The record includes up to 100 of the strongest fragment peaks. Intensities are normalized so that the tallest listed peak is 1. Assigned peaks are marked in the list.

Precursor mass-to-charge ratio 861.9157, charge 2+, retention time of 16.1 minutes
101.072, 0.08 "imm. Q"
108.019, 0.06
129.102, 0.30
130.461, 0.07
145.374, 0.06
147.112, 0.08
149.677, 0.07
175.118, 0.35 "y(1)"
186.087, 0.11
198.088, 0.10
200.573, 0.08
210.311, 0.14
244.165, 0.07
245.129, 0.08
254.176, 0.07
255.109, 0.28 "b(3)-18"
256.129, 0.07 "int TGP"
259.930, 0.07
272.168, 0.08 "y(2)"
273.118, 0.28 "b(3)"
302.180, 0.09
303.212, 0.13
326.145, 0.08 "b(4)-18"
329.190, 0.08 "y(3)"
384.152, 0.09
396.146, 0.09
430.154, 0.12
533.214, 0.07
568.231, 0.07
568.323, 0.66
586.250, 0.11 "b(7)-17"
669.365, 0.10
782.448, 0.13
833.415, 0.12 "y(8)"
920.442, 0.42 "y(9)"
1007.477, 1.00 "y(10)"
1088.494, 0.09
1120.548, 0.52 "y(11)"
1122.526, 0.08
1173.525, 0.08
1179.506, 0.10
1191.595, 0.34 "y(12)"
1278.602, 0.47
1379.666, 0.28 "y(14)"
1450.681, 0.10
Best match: GNTATSAISSSSTQTGPR
Estimated confidence: 99%
Also possible: none in contention
Backbone bonds with an ion: 10 of 17 | From protein: RRM domain-containing protein (PHATRDRAFT_43274, B7FR73) | Protein's organism: Phaeodactylum tricornutum | Precursor neutral mass: 1721.817 Da | Residues the ladder does not order: G1-T3, T5-S6, S11-T15

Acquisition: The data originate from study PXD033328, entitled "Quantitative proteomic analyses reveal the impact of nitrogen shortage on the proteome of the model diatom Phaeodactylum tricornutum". The material is from Phaeodactylum tricornutum. Peptides were produced with trypsin as the protease. Mass spectrometer Q Exactive HF, fragmentation HCD.